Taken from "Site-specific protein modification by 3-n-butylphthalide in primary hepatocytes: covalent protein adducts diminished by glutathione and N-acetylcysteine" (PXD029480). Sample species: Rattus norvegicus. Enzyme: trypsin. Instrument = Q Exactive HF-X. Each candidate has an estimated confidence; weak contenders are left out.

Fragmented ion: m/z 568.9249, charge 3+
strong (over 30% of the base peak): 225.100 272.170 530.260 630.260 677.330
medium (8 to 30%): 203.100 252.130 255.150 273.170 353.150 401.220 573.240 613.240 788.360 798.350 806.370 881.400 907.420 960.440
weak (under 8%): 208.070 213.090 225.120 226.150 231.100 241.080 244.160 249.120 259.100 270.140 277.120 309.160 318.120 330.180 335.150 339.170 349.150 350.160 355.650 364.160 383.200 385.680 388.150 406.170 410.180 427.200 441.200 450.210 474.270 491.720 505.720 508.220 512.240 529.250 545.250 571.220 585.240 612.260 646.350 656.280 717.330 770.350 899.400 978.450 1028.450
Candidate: SHQGYGPATEFEEPR
Chance of being right: 99%
Modifications: none; Calculated mass: 1703.7540 Da; Backbone bonds with an ion: 12 of 14; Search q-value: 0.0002; Protein: Alpha-2-macroglobulin receptor-associated protein (Lrpap1, Q99068); Location: 245-259; Species: Rattus norvegicus; Measured neutral mass: 1703.753 Da; Order not shown by the fragments: S1-H2, P14-R15
Annotation:
272.170  y2
677.330  y5
630.260  b6
530.260  y4
225.100  b2
806.370  y6
907.420  y7
401.220  y3
255.150  y2-NH3
353.150  b3
798.350  b8
573.240  b5
881.400  b9-H2O
613.240  b6-NH3
960.440  y8-H2O
788.360  y6-H2O
978.450  y8
529.250  y9-H2O²⁺
231.100  int TE
1028.450  b10
410.180  b4
545.250  a5
612.260  b6-H2O
512.240  y4-H2O
277.120  int EF
355.650  b7-NH3²⁺
364.160  b7²⁺
441.200  b9-H2O²⁺
335.150  b3-H2O
339.170  y5²⁺
899.400  b9
505.720  b10-H2O²⁺
383.200  y3-H2O
450.210  b9²⁺
349.150  int QGY